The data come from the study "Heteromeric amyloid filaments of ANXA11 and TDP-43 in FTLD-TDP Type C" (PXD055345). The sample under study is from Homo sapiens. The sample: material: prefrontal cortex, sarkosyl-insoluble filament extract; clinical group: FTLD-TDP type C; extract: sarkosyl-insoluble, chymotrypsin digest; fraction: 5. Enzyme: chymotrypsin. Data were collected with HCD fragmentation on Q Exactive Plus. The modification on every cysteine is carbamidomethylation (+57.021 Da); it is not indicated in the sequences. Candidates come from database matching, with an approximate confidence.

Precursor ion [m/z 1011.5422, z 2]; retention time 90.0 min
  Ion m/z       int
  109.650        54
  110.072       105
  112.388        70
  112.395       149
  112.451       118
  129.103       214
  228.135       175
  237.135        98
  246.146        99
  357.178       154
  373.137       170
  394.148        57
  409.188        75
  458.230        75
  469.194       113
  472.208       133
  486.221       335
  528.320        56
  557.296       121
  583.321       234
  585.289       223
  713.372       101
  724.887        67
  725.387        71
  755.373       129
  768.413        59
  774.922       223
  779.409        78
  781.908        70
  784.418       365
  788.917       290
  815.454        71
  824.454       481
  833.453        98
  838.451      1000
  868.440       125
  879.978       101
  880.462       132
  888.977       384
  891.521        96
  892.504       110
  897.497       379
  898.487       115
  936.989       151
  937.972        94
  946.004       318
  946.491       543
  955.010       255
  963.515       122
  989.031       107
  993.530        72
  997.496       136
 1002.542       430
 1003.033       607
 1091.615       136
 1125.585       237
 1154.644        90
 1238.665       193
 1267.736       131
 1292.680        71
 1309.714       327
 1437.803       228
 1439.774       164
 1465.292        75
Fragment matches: [(110.072, "H immonium"), (228.135, "b2"), (237.135, "int HV"), (246.146, "y2"), (357.178, "b3"), (373.137, "int NEQ(+0.98)"), (469.194, "b4-NH3"), (472.208, "int NEQ(+0.98)V"), (486.221, "b4"), (557.296, "a5"), (583.321, "y5"), (585.289, "b5"), (713.372, "b6"), (755.373, "y7"), (784.418, "b7"), (788.917, "b14++"), (824.454, "y15-H2O++"), (833.453, "y15++"), (838.451, "b15++"), (868.440, "y8"), (879.978, "b16-H2O++"), (880.462, "b8-NH3"), (888.977, "b16++"), (897.497, "b8"), (936.989, "b17-H2O++"), (946.004, "b17++"), (946.491, "y17-NH3++"), (955.010, "y17++"), (997.496, "y9"), (1002.542, "precursor-H2O++"), (1003.033, "precursor-NH3++"), (1125.585, "y10"), (1154.644, "b10"), (1238.665, "y11"), (1267.736, "b11"), (1292.680, "y12-NH3"), (1309.714, "y12"), (1437.803, "y13"), (1439.774, "b13")]
Putative IDs: {"LNEQ(+0.98)VKAIKELGDHVTNL": 0.98}
Chemical formula: C88H148N24O30
Calculated monoisotopic mass: 2021.0793 Da
Bond coverage: 16 of 17
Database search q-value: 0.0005
Measured neutral mass: 2021.070 Da
Order not fixed by the main ion series: G12-D13